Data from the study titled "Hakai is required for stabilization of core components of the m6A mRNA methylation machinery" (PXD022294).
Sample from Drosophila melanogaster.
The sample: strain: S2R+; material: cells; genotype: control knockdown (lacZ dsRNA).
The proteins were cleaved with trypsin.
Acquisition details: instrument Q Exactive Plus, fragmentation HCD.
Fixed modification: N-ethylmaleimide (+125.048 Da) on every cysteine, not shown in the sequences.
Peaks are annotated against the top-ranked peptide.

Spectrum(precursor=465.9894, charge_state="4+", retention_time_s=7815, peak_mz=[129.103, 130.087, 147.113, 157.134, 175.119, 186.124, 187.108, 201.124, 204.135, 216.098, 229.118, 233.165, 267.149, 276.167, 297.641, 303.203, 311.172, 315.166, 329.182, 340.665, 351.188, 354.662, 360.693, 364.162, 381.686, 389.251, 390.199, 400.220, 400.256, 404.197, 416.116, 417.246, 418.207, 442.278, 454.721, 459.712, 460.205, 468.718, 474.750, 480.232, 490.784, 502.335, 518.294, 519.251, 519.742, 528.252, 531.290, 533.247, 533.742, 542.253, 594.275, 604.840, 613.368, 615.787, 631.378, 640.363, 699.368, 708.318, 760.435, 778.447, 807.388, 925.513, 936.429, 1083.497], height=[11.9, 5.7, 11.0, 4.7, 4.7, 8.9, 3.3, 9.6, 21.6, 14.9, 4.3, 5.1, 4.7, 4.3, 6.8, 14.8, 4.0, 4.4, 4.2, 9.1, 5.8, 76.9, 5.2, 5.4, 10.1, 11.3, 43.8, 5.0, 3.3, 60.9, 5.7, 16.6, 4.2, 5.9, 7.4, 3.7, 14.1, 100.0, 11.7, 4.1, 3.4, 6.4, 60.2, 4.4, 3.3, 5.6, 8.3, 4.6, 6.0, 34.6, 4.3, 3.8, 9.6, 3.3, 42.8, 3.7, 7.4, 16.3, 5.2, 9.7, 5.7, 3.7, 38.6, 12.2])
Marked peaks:
| m/z | ion |
|---|---|
| 147.11 | y1 |
| 204.14 | y2 |
| 303.20 | y3 |
| 417.25 | y4 |
| 518.29 | y5 |
| 631.38 | y6 |
| 778.45 | y7 |
| 925.51 | y8 |
| 351.19 | b3 |
| 480.23 | b4 |
| 594.28 | b5 |
| 297.64 | b5^2 |
| 708.32 | b6 |
| 354.66 | b6^2 |
| 807.39 | b7 |
| 404.20 | b7^2 |
| 936.43 | b8 |
| 468.72 | b8^2 |
| 1083.50 | b9 |
| 542.25 | b9^2 |
| 615.79 | b10^2 |
| 129.10 | y1-18 |
| 130.09 | y1-17 |
| 186.12 | y2-18 |
| 187.11 | y2-17 |
| 400.22 | y4-17 |
| 613.37 | y6-18 |
| 760.44 | y7-18 |
| 459.71 | b8-18^2 |
| 460.21 | b8-17^2 |
| 533.25 | b9-18^2 |
| 533.74 | b9-17^2 |
| 201.12 | int(VE-28) |
| 216.10 | int(TN) |
| 229.12 | int(VE) |
| 311.17 | int(LTN-18) |
| 315.17 | int(TNV) |
| 329.18 | int(LTN) |
Interpretation: RGHENNVEFFLTNVGK, secure
Calculated monoisotopic mass: 1859.9278 Da
Matched intensity: 78%
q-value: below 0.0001
Observed mass: 1859.928 Da
Residues whose order the peaks leave open: R1-H3